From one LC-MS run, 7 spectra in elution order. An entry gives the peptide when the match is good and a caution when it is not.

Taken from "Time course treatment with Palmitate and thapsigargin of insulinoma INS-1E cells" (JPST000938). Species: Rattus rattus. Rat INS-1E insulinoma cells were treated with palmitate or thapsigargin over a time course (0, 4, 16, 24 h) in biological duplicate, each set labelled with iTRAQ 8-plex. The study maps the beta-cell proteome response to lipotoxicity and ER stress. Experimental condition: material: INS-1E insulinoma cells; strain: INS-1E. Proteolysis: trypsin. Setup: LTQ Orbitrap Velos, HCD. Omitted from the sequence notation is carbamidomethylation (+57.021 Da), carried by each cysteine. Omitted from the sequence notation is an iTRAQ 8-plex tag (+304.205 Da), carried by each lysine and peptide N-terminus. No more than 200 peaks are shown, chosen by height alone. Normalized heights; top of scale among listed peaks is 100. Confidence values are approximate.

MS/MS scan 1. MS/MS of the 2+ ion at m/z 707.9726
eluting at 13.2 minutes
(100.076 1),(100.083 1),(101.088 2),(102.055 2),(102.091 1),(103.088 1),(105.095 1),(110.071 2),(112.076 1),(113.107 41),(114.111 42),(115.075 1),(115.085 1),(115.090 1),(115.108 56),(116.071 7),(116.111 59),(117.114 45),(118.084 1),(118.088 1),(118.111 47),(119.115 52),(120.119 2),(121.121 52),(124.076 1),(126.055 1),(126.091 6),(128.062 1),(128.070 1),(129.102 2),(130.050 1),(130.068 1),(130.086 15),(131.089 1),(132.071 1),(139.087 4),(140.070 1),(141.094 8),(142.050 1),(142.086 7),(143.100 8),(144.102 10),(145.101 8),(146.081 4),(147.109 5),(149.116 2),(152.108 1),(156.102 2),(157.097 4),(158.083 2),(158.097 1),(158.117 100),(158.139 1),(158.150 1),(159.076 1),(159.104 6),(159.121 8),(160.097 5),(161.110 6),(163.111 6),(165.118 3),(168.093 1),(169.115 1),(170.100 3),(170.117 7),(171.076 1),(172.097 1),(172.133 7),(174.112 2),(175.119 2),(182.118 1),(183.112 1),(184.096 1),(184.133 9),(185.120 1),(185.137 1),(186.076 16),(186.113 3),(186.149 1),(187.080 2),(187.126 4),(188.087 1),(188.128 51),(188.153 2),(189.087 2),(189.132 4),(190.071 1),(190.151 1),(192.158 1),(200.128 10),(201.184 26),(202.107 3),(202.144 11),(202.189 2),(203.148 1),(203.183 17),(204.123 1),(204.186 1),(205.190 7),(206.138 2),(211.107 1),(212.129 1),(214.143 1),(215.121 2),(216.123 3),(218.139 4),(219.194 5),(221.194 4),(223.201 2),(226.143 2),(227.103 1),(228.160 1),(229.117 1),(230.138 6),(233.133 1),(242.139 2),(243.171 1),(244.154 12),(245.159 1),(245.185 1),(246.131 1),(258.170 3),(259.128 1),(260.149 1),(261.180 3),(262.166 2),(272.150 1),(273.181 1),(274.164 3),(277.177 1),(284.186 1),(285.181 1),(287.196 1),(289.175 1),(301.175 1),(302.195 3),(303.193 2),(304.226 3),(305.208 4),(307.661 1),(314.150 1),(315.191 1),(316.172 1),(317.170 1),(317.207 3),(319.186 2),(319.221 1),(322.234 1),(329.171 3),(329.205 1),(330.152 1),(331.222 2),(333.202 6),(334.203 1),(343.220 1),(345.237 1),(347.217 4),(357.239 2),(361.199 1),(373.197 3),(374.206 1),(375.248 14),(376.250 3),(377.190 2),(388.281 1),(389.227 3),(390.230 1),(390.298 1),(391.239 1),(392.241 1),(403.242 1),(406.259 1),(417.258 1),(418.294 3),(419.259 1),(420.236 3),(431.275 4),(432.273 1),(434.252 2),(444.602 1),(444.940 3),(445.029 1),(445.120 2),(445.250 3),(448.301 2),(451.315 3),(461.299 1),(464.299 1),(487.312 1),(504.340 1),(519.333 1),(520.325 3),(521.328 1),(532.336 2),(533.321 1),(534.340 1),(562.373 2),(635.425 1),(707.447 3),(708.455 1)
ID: unidentified

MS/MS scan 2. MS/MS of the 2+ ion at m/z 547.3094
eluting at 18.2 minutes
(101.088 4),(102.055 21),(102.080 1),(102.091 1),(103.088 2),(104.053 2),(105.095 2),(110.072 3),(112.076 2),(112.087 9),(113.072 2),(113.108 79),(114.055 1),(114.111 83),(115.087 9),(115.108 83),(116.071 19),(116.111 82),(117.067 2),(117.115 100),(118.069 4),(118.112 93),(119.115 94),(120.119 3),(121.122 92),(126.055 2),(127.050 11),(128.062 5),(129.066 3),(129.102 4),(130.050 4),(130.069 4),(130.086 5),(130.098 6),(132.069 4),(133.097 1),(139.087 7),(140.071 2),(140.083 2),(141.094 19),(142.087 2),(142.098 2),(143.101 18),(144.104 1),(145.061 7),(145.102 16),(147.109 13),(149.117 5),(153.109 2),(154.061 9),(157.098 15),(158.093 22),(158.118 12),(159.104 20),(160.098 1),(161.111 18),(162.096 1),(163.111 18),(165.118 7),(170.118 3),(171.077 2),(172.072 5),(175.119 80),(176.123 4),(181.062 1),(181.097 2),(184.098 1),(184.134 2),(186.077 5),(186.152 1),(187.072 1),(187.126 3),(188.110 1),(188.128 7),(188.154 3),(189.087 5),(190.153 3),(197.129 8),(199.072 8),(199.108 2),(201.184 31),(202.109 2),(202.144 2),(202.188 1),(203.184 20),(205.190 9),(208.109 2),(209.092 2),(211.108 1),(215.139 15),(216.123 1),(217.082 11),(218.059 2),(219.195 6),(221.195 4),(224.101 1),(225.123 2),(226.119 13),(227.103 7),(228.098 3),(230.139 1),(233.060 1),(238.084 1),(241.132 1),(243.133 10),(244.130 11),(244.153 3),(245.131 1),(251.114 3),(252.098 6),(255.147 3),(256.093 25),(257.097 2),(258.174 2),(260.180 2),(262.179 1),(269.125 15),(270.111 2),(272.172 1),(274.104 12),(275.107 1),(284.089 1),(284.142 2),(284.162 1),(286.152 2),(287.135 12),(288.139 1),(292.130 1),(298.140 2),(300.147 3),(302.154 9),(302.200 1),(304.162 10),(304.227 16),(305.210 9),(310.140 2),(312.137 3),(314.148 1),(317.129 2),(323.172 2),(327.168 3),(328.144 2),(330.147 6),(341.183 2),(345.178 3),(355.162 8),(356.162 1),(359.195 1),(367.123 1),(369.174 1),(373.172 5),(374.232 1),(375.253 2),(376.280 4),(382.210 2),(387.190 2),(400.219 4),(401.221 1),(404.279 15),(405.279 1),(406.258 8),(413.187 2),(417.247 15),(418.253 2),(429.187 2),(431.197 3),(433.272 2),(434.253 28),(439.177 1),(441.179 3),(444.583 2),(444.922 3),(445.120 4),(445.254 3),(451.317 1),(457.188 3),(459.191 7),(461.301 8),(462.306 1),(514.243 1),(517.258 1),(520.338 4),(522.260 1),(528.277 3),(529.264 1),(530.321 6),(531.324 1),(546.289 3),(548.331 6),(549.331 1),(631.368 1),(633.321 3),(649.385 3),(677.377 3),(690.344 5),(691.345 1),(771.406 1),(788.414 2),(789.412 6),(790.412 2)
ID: VGSEIER (confidence 85%)
Molecular formula: C39[13C]7H80N13[15N]O16; Monoisotopic mass: 1092.6082 Da; Source protein: Heterogeneous nuclear ribonucleoprotein M (Hnrnpm, Q62826)
Explained peaks: 102.055 E immonium, 112.087 R-NH3 immonium, 113.108 reporter, 114.111 reporter, 115.108 reporter, 116.111 reporter, 117.115 reporter, 118.112 reporter, 119.115 reporter, 120.119 reporter, 121.122 reporter, 158.093 y1-NH3+, 175.119 y1+, 176.123 y1+ 13C, 256.093 int(GSE-H2O), 257.097 int(GSE-H2O) 13C, 274.104 int(GSE), 275.107 int(GSE) 13C, 286.152 y2-H2O+, 287.135 y2-NH3+, 288.139 y2-NH3+ 13C, 304.162 y2+, 305.210 cleaved tag, 387.190 int(GSEI), 400.219 y3-NH3+, 401.221 y3-NH3+ 13C, 404.279 b1+, 405.279 b1+ 13C, 417.247 y3+, 418.253 y3+ 13C, 461.301 b2+, 462.306 b2+ 13C, 520.338 a3+, 528.277 y4-H2O+, 529.264 y4-NH3+, 530.321 b3-H2O+, 531.324 b3-H2O+ 13C, 633.321 y5+, 649.385 a4+, 677.377 b4+, 690.344 y6+, 691.345 y6+ 13C

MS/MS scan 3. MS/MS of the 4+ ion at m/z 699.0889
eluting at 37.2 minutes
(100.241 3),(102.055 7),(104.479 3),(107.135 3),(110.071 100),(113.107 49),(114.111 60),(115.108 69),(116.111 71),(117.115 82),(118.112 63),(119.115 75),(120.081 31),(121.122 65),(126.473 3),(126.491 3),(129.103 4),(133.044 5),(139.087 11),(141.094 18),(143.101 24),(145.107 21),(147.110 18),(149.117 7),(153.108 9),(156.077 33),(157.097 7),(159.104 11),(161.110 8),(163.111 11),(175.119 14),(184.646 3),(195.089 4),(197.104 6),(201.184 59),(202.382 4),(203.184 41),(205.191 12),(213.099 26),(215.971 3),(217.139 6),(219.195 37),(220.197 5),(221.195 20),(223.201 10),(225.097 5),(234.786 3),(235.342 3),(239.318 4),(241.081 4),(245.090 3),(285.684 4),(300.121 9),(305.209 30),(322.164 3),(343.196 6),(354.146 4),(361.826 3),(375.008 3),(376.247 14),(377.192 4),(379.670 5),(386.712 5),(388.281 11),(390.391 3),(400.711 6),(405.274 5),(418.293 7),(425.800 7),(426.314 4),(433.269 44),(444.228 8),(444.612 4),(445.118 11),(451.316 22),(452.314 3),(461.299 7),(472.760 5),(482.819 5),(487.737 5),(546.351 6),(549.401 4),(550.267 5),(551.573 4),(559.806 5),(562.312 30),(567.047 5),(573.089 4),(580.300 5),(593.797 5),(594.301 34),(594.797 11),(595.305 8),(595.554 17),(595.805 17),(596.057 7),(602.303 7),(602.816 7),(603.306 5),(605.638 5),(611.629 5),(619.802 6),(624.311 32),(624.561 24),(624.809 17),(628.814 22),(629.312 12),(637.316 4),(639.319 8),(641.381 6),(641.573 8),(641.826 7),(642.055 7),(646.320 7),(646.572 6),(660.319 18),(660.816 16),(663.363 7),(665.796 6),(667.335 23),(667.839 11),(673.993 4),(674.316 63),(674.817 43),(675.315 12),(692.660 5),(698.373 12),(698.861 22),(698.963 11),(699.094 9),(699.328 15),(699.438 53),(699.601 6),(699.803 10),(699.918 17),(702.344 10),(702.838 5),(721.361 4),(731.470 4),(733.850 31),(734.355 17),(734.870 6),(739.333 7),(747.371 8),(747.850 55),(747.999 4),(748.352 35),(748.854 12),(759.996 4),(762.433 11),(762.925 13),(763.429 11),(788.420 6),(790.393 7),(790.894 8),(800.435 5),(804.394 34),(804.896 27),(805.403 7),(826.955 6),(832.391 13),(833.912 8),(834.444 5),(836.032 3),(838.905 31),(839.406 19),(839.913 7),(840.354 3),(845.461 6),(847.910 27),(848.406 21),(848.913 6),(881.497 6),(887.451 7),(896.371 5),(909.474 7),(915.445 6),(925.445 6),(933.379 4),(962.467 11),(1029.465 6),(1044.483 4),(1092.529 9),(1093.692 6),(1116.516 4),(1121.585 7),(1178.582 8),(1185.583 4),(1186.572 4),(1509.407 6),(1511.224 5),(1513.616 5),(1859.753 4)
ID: unknown

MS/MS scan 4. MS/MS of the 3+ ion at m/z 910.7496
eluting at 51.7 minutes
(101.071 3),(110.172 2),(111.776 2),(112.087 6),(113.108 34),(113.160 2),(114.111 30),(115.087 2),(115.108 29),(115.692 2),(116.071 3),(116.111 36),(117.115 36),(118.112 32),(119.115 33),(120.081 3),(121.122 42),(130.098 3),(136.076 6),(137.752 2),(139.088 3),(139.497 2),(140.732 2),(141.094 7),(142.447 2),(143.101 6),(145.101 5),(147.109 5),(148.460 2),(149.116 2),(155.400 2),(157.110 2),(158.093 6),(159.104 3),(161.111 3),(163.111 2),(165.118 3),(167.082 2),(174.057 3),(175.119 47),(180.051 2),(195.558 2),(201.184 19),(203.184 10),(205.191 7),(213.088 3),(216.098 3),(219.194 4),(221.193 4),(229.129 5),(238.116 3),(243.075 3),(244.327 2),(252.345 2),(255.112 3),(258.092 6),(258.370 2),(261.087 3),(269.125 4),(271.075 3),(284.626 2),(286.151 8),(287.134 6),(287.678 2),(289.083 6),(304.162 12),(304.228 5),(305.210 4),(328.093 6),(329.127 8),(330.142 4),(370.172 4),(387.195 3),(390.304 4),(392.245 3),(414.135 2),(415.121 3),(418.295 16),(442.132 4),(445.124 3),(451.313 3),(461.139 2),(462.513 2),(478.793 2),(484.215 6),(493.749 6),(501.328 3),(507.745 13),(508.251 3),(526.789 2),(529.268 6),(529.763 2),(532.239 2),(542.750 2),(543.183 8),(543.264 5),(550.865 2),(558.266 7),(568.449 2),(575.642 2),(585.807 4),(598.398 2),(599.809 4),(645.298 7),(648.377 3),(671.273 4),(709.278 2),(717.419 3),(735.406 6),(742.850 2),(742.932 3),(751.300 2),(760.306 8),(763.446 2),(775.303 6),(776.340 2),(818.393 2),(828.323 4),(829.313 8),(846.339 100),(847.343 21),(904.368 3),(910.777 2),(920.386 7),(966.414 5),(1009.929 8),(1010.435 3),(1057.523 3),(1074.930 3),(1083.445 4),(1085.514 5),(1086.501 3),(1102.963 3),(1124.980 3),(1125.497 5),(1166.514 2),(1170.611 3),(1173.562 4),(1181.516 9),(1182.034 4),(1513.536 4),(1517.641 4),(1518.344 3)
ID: no peptide assigned

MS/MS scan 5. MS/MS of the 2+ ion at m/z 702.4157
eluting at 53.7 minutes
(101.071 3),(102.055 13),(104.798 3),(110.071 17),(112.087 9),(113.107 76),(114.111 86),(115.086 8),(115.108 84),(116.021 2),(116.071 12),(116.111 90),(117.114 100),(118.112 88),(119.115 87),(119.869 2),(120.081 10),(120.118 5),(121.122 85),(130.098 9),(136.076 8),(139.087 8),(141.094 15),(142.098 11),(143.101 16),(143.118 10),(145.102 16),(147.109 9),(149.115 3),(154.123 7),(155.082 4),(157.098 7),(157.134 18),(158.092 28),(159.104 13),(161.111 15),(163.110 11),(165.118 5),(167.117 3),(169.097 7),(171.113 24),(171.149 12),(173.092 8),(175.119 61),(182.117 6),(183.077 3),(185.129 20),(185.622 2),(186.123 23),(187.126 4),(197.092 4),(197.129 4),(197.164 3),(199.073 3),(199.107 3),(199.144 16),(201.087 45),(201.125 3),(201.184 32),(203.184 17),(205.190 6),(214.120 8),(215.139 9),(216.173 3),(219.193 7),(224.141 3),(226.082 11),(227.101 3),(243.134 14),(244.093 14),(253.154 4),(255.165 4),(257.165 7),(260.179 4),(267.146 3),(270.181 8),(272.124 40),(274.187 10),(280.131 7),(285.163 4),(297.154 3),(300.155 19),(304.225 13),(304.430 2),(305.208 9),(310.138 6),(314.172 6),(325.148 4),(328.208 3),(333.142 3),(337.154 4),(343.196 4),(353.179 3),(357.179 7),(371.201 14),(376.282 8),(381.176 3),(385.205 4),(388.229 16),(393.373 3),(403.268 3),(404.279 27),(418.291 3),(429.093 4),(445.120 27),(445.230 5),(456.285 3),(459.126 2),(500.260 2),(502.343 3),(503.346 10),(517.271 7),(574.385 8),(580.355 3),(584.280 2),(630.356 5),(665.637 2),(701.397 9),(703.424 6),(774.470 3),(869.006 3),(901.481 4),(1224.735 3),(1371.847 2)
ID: VVAEALENVR (confidence 90%)
Molecular formula: C54[13C]7H106N17[15N]O19; Monoisotopic mass: 1402.8087 Da; Source protein: F-box protein 22 (Fbxo22, Q32Q88)
Explained peaks: 102.055 E immonium, 112.087 R-NH3 immonium, 113.107 reporter, 114.111 reporter, 115.108 reporter, 116.111 reporter, 117.114 reporter, 118.112 reporter, 119.115 reporter, 120.118 reporter, 121.122 reporter, 158.092 y1-NH3+, 175.119 y1+, 257.165 y2-NH3+, 272.124 int(AEA), 274.187 y2+, 300.155 int(VAE), 305.208 cleaved tag, 314.172 int(EAL), 357.179 int(LEN), 371.201 y3-NH3+, 376.282 a1+, 385.205 int(AEAL), 388.229 y3+, 404.279 b1+, 503.346 b2+, 517.271 y4+, 574.385 b3+, 630.356 y5+, 774.470 b5+, 901.481 y8+

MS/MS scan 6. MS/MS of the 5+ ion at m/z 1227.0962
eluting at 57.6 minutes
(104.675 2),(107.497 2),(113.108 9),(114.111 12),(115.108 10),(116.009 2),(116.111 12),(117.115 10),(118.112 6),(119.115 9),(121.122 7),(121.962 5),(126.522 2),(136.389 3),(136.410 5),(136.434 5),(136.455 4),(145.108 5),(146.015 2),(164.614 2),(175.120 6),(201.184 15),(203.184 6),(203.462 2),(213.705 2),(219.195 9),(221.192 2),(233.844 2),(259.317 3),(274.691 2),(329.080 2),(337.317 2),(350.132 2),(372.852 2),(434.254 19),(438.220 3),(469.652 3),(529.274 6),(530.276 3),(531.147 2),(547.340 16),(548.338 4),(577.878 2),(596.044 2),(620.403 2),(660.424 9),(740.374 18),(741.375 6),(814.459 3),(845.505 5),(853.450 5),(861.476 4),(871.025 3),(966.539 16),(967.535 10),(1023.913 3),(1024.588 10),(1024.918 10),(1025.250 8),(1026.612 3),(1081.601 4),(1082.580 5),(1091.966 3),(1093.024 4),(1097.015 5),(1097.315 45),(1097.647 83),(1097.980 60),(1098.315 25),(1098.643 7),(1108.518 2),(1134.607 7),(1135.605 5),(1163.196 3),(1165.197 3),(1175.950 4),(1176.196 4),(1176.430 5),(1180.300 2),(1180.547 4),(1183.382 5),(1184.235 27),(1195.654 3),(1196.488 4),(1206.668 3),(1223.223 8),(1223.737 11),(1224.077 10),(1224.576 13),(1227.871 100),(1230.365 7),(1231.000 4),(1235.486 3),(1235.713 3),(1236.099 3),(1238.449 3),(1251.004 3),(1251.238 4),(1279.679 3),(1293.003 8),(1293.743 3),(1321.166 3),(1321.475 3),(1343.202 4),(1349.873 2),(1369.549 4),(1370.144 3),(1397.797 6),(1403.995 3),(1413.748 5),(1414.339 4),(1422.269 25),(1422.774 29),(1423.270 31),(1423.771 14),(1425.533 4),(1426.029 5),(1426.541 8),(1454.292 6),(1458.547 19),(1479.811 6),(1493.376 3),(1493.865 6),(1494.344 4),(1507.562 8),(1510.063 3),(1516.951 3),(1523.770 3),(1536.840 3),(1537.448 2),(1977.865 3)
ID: not identified

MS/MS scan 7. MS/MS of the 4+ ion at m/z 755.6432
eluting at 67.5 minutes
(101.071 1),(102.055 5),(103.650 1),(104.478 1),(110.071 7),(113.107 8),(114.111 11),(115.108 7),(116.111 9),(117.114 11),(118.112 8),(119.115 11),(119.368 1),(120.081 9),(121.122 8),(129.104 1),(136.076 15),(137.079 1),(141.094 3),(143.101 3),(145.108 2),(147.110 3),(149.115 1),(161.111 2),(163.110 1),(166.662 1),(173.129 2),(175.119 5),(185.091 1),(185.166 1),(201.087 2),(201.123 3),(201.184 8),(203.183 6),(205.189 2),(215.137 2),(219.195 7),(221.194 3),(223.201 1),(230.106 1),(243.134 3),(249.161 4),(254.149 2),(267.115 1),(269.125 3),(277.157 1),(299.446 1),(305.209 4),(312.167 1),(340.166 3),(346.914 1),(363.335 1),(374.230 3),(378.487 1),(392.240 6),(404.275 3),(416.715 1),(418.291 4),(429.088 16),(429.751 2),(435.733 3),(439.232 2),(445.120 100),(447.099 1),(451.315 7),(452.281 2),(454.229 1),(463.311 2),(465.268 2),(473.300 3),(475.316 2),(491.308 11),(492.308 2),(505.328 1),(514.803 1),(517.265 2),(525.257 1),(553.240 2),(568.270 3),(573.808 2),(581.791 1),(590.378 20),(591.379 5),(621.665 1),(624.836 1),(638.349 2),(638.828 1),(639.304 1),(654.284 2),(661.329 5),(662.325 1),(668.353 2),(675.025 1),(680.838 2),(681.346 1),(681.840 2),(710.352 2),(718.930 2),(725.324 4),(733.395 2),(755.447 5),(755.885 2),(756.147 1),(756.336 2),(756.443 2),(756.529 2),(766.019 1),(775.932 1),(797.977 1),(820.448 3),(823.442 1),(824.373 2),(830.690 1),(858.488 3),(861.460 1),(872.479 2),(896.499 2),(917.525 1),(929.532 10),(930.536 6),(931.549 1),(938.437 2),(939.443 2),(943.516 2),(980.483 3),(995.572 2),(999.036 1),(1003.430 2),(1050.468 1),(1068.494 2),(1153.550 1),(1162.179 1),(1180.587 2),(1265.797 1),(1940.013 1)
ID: no reliable match
Some peaks fit a peptide that may have been co-isolated: SVVPGGGAVEAALSIYLENYATSM[Oxidation]GSR/4 at m/z 755.64, with 175.119 y1+, 491.308 b2+, 553.240 y5+, 590.378 b3+, 654.284 y6+, 725.324 y7+, 858.488 b7+, 929.532 b8+